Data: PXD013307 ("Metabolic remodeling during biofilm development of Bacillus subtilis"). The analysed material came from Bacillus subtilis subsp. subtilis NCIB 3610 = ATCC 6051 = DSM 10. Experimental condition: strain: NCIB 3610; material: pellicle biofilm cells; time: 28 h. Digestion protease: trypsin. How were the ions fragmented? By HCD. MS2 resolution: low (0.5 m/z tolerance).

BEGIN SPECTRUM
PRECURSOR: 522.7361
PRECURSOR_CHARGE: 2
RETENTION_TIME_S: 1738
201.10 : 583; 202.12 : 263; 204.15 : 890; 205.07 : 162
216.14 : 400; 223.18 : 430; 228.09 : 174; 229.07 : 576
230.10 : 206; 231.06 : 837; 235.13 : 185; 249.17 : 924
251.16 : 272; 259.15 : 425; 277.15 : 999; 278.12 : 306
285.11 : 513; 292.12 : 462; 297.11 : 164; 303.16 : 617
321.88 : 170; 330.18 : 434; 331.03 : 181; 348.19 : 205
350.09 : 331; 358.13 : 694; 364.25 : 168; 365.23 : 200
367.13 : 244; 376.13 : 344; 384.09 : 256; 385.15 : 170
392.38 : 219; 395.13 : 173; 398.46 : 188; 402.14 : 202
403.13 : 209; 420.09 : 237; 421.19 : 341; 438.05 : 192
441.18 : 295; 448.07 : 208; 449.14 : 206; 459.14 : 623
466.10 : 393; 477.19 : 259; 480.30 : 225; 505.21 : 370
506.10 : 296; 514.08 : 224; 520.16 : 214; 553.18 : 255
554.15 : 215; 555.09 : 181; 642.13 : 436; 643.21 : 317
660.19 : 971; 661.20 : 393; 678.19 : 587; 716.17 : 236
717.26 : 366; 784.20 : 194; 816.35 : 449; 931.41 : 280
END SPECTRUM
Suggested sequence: EFVTNSYQG (confidence 98%)
PTMs: none | Chemical formula: C46H65N11O17 | Precursor error: +1.6 ppm | Share of listed intensity explained: 25% | Backbone bonds with an ion: 5 of 8 | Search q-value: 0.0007
Assigned peaks: {"y2": 204.15, "y3": 367.13, "b2": 277.15, "b3": 376.13, "b4": 477.19, "b6": 678.19, "b2-H2O": 259.15, "b3-H2O": 358.13, "a2": 249.17, "a3": 348.19}